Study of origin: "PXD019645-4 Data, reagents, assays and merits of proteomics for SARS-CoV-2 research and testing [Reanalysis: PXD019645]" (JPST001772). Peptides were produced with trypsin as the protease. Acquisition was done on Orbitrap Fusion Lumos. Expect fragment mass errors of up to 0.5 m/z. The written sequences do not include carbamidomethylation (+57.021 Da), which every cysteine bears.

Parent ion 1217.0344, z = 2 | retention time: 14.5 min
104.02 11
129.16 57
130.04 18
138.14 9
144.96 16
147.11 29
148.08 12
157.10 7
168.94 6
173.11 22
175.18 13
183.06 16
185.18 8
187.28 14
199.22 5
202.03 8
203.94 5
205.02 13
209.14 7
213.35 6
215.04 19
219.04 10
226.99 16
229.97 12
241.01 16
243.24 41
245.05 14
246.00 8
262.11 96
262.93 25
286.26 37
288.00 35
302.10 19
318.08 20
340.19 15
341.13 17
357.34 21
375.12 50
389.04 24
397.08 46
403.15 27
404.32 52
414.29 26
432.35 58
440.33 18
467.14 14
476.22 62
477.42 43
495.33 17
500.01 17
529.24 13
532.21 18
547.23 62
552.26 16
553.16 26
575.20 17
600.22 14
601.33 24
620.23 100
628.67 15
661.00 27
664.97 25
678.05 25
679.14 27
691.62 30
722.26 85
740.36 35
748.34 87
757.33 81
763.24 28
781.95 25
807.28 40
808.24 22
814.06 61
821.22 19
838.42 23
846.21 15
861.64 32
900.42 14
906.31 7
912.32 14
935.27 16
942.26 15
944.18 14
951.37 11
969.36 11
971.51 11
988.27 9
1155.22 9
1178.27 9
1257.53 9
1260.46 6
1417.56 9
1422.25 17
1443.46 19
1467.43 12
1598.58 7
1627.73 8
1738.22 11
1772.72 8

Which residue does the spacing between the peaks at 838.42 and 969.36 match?
The step is 130.94; methionine (M) has residue mass 131.04 and matches it.

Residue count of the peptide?
It contains 21 residues.

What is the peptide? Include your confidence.
ERYMEEMADTADAIEMATLDK
Chance of being right: 99%

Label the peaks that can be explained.
262.11 y2, 722.26 b12^2, 757.33 b13^2, 547.23 y5, 476.22 y4, 814.06 b14^2, 375.12 y3, 807.28 y7, 286.26 b2, 147.11 y1, 838.42 b6, 808.24 y7 13C, 821.22 b6-17, 552.26 a4, 628.67 b10^2, 245.05 y2-17, 529.24 y5-18, 969.36 b7, 951.37 b7-18, 104.02 Imm-M, 1598.58 a14, 1260.46 y12-18

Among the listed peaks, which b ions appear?
b2, b6, b7, b10, b12, b13 and b14.